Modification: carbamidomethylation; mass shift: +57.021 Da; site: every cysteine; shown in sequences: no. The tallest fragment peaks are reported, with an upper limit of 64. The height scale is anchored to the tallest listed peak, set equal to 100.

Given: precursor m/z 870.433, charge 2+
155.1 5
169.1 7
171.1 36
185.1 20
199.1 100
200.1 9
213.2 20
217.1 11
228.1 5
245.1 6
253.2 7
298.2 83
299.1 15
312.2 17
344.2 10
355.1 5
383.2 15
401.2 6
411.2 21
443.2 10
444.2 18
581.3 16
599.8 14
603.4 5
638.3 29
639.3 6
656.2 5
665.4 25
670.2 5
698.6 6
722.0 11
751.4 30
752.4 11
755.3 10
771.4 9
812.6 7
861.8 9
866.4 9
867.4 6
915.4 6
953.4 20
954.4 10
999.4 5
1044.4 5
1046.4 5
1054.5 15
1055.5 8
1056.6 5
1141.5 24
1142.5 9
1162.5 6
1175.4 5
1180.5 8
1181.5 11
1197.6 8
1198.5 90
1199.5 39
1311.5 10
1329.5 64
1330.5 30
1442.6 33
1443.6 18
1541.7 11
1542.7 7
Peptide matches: {"VVVLMGSTSDLGHCEK(+8)": "firm"}
PTMs: a heavy SILAC label on K16 | Formula: C66[13C]6H122N18[15N]2O25S2 | Monoisotopic mass: 1738.8473 Da | Matched intensity: 79% | Bond coverage: 12 of 15 | Protein match: Bifunctional phosphoribosylaminoimidazole carboxylase/phosphoribosylaminoimidazole succinocarboxamide synthetase (PAICS, P22234) | Organism: Homo sapiens | Observed mass: 1738.851 Da | Residues whose order the peaks leave open: G12-H13, C14-E15
Annotated peaks:
155.1 5 y1
169.1 7 ?
171.1 36 a2
185.1 20 ?
199.1 100 b2
200.1 9 ?
213.2 20 ?
217.1 11 ?
228.1 5 ?
245.1 6 ?
253.2 7 ?
298.2 83 b3
299.1 15 ?
312.2 17 ?
344.2 10 ?
355.1 5 ?
383.2 15 a4
401.2 6 ?
411.2 21 b4
443.2 10 ?
444.2 18 y3
581.3 16 b6-H2O or y4
599.8 14 y11(2+)
603.4 5 ?
638.3 29 y5
639.3 6 y5+i
656.2 5 y12-H2O(2+)
665.4 25 y12(2+)
670.2 5 ?
698.6 6 ?
722.0 11 y13(2+)
751.4 30 y6
752.4 11 y6+i
755.3 10 ?
771.4 9 y14(2+)
812.6 7 ?
861.8 9 parent-H2O(2+)
866.4 9 y7
867.4 6 y7+i
915.4 6 ?
953.4 20 y8
954.4 10 y8+i
999.4 5 ?
1044.4 5 ?
1046.4 5 ?
1054.5 15 y9
1055.5 8 y9+i
1056.6 5 ?
1141.5 24 y10
1142.5 9 y10+i
1162.5 6 ?
1175.4 5 ?
1180.5 8 y11-H2O
1181.5 11 y11-NH3
1197.6 8 ?
1198.5 90 y11
1199.5 39 y11+i
1311.5 10 y12-H2O
1329.5 64 y12
1330.5 30 y12+i
1442.6 33 y13
1443.6 18 y13+i
1541.7 11 y14
1542.7 7 y14+i

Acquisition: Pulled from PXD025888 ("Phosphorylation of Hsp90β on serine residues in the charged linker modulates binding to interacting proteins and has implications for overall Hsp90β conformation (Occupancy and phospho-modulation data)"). Source organism: Homo sapiens. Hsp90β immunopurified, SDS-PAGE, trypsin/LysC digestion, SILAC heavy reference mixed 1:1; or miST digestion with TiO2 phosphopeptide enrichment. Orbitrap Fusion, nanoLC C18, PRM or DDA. Recorded on Orbitrap Fusion. Fragment m/z values are accurate only to about 0.5.